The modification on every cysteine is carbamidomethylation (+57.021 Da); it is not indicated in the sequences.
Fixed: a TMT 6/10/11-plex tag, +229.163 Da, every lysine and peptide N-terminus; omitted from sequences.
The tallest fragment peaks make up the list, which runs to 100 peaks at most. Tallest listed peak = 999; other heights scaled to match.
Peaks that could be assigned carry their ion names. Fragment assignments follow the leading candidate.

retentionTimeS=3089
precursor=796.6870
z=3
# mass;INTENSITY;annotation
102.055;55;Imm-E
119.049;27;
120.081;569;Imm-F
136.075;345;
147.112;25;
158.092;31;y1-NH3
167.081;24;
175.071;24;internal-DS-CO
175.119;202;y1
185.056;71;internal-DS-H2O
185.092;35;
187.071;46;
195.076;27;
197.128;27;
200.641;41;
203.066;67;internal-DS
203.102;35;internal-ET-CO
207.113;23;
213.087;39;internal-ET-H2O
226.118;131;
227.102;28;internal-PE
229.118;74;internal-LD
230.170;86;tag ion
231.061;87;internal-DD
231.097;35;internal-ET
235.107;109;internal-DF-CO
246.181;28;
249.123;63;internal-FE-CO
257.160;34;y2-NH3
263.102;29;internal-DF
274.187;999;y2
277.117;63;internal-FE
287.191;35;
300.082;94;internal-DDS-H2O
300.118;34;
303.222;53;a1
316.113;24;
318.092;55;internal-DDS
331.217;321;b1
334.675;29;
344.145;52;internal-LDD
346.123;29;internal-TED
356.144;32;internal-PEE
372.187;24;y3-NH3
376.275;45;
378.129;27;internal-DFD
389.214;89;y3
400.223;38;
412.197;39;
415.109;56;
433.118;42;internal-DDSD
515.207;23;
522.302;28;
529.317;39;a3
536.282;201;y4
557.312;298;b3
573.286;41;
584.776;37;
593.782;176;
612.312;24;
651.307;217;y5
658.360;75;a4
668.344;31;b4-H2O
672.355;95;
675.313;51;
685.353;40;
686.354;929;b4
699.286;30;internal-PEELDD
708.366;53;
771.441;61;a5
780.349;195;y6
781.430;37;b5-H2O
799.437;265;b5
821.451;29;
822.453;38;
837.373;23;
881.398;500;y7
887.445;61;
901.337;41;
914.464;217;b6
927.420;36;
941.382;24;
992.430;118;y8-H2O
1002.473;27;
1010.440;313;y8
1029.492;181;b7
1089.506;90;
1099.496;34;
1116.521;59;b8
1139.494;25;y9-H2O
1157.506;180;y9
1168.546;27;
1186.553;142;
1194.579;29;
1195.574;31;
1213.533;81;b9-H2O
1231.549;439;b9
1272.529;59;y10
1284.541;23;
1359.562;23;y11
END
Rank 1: TPEELDDSDFETEDFDVR
Chance of being right: 99%
Monoisotopic mass: 2387.0492 Da | Matched intensity: 78% | Taxon: Homo sapiens

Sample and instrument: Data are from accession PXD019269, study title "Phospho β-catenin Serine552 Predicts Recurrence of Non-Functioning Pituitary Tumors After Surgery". The biological material was derived from Homo sapiens. Experimental condition: material: pituitary tumour tissue; clinical group: non-functioning pituitary tumour; extract: TiO2 phosphopeptide enrichment; tmt channels: non-invasive/non-recurrent (126), invasive (127, 129), recurrent (130); fraction: bRPLC fraction 12. The protein sample was treated with trypsin for digestion. How were the spectra acquired? On LTQ Orbitrap, using HCD.